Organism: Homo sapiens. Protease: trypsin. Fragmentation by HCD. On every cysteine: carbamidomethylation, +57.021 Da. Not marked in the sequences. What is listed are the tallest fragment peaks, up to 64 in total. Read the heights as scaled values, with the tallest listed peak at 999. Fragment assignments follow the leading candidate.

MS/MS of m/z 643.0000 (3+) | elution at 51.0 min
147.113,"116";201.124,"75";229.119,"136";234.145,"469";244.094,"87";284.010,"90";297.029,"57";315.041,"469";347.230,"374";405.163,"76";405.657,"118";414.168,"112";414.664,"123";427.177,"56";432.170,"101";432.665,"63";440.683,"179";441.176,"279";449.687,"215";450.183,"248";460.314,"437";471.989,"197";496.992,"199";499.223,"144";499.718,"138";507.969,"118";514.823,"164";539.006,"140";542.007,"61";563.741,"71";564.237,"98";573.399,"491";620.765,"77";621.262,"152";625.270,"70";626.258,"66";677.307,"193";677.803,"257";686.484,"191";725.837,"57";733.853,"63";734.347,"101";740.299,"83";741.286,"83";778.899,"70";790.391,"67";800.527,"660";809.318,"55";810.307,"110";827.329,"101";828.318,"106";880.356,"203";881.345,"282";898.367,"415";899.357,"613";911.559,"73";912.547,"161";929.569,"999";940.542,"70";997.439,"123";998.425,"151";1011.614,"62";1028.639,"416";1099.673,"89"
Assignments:
y1 +K 147.113
y2 +S 234.145
y3 +L 347.230
y4 +L 460.314
y5 +L 573.399
y6 +L 686.484
y7 +N 800.527
y8 +E 929.569
y9 +V 1028.639
y9 2+ 514.823
y10 +A 1099.673
b6 626.258
b7 +D 741.286
b8 +S 828.318
b8 2+ 414.664
b9 +A 899.357
b9 2+ 450.183
b10 +V 998.425
b10 2+ 499.718
b11 2+ +E 564.237
b12 2+ +N 621.262
b13 2+ +L 677.803
b14 2+ +L 734.347
y8-H2O 911.559
y8-NH3 912.547
y9-NH3 1011.614
b8-H2O 810.307
b8-H2O 2+ 405.657
b9-H2O 881.345
b9-H2O 2+ 441.176
b14-NH3 2+ 725.837
LS internal 201.124
VE internal 229.119
QD internal 244.094
ID: SN(deam)HSAQDSAVENLLLLSK
Confidence in the match: possible, 55%
Other contenders: SNHSAQ(deam)DSAVENLLLLSK [possible, 45%]
Species: Homo sapiens; Neutral mass: 1925.978 Da